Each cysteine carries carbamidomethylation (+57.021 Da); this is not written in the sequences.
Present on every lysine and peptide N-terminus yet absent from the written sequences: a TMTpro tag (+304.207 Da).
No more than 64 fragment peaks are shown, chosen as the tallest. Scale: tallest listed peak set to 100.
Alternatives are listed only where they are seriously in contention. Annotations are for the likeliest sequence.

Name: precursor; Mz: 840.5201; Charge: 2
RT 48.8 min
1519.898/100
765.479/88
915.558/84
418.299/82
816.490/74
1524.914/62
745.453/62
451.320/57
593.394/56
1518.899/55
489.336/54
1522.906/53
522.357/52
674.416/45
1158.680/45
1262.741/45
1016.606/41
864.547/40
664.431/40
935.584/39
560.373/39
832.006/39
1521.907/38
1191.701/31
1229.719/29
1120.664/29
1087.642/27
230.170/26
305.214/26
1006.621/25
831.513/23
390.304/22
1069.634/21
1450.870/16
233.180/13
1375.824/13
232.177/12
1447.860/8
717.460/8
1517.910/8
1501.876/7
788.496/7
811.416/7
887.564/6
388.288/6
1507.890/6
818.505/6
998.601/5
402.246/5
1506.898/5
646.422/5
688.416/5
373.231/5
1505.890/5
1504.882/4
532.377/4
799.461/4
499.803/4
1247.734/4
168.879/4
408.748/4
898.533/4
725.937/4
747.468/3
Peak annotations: y5 at 765.479, b7 at 915.558, b1 at 418.299, b6 at 816.490, b5 at 745.453, y1 at 451.320, y3 at 593.394, b2 at 489.336, y2 at 522.357, b4 at 674.416, b10 at 1158.680, y11 at 1262.741, b8 at 1016.606, y6 at 864.547, y4 at 664.431, y7 at 935.584, b3 at 560.373, p-NH3++ at 832.006, y10 at 1191.701, b11 at 1229.719, y9 at 1120.664, b9 at 1087.642, cleaved tag at 305.214, y8 at 1006.621, p-H2O++ at 831.513, a1 at 390.304, b9-H2O at 1069.634, a5 at 717.460, a6 at 788.496, a7 at 887.564, b8-H2O at 998.601, y4-H2O at 646.422, a3 at 532.377, b6-NH3 at 799.461, b7-NH3 at 898.533, y5-H2O at 747.468
Peptide matches:
#1 LAANAAVTAAAK	99%
Mods: only the fixed ones
Elemental formula: C62[13C]14H132N16[15N]4O21
Calculated mass: 1679.0227 Da
Matched intensity: 72%
Neutral mass: 1679.026 Da
Peptide ends: one end was not made by the enzyme
Residues the ladder does not order: none

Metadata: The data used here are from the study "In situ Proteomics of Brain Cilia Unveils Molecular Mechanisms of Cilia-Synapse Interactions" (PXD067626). The sample is from Mus musculus. Sample details: extract: streptavidin-enriched biotinylated proteins; fraction: fraction 9. The digesting enzyme was trypsin. Precursor fragmentation: HCD.